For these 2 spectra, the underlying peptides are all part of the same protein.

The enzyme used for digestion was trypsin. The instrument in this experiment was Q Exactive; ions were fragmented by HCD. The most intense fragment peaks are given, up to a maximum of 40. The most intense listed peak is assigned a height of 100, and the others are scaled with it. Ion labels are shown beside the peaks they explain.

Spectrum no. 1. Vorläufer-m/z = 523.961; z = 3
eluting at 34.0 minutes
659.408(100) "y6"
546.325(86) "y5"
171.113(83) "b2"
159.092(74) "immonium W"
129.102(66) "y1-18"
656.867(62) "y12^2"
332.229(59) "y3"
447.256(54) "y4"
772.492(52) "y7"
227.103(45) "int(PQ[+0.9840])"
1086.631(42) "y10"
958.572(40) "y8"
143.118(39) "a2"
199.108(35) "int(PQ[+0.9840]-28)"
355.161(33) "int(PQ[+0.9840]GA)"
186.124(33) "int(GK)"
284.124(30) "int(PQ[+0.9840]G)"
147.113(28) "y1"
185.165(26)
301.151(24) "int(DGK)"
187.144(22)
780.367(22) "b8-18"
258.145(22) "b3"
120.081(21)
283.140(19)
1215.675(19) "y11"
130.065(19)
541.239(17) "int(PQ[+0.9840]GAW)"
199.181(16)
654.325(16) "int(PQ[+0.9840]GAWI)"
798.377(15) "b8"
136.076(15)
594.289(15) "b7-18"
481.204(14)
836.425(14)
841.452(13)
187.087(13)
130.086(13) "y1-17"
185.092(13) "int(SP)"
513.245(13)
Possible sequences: {"IGSPQ[+0.9840]GAWIIVDGKK": 0.98}

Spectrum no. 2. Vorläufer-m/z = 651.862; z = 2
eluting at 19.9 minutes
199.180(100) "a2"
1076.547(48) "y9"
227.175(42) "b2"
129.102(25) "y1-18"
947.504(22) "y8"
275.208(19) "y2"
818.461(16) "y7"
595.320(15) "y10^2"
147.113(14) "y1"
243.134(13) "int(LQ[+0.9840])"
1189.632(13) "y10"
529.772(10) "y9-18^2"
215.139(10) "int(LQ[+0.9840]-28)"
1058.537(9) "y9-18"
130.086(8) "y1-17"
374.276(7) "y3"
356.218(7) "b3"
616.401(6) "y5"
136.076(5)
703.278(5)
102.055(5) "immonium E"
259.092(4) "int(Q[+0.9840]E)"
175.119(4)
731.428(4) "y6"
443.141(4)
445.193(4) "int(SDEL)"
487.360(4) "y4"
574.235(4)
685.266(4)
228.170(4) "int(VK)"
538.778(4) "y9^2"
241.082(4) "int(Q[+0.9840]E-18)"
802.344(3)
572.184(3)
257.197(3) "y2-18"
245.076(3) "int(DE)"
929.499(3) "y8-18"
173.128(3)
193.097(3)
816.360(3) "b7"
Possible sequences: {"ILQ[+0.9840]ESDELVKK": 0.99}

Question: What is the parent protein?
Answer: 8-amino-7-oxononanoate synthase (COPRO5265_1289, B5Y9Z4, Coprothermobacter proteolyticus).

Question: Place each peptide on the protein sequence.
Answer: IGSPQGAWIIVDGKK (25-39), ILQESDELVKK (285-295).

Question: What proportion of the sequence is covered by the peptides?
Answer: In residues: 26 of 393, or 7%.